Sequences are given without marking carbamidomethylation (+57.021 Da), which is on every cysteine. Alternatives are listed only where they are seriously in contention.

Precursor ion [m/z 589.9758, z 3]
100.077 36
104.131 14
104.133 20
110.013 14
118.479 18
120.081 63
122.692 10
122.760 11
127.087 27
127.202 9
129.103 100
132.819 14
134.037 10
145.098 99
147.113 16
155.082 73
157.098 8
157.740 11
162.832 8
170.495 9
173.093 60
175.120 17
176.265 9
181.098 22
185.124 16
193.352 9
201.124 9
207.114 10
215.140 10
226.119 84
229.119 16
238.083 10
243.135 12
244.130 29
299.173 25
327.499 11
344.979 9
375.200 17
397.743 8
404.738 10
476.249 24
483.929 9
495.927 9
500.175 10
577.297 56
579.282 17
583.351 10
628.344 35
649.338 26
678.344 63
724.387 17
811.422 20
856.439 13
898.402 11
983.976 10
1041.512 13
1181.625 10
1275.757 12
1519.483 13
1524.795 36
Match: ATAAGVKQTESTSFLEK
Reliability: 90%
Precursor error: +0.3 ppm; Matched intensity: 48%; Bonds covered: 7 of 16; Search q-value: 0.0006; Observed mass: 1766.906 Da; Order not shown by the fragments: A1-T2, A4-V6, K7-Q8, T9-E10, T12-E16
Identified fragments: F immonium = 120.081; y1-H2O = 129.103; a2 = 145.098; y1 = 147.113; b2-H2O = 155.082; b2 = 173.093; b3-H2O = 226.119; b3 = 244.130; int AAGV = 299.173; y11++ = 649.338; y6 = 724.387; y7 = 811.422; y9 = 1041.512; y14 = 1524.795

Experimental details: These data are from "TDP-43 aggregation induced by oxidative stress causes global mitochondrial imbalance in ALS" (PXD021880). The sample was prepared from Mus musculus. The proteins underwent trypsin digestion. Mass spectrometer used: Q Exactive HF. Multiply charged fragments may be listed at their singly charged m/z, since the data were charge-deconvoluted.